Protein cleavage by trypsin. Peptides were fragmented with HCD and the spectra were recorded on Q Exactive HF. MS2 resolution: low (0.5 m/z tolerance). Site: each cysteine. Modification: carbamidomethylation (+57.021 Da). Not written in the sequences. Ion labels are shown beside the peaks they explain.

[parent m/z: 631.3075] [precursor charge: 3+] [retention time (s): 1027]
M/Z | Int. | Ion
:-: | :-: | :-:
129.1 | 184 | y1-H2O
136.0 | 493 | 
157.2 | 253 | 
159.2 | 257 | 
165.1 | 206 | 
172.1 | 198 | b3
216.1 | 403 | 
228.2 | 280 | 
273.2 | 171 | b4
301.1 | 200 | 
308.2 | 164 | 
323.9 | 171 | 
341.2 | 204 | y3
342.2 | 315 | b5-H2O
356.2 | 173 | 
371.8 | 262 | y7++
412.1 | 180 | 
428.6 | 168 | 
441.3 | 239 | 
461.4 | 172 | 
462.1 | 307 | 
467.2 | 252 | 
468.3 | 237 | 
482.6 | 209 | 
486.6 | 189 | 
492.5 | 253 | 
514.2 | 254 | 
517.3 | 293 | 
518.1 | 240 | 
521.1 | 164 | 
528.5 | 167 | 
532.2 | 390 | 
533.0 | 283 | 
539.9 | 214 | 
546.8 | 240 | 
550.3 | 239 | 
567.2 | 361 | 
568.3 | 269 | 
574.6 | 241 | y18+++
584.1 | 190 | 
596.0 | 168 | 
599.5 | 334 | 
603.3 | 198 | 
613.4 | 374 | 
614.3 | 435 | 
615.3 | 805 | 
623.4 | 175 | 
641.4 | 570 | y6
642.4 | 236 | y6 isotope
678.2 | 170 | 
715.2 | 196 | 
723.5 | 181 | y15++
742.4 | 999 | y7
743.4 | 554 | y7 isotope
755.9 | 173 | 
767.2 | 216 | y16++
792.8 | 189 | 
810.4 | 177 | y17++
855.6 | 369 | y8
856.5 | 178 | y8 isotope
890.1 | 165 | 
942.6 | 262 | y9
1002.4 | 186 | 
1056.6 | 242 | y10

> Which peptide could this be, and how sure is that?
GGGTSSGGSSTNSLTGSRPPK
Certainty: 0.99

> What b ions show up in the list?
b3 and b4.

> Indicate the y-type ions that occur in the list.
y3, y6, y7, y8, y9, y10, y15, y16, y17 and y18.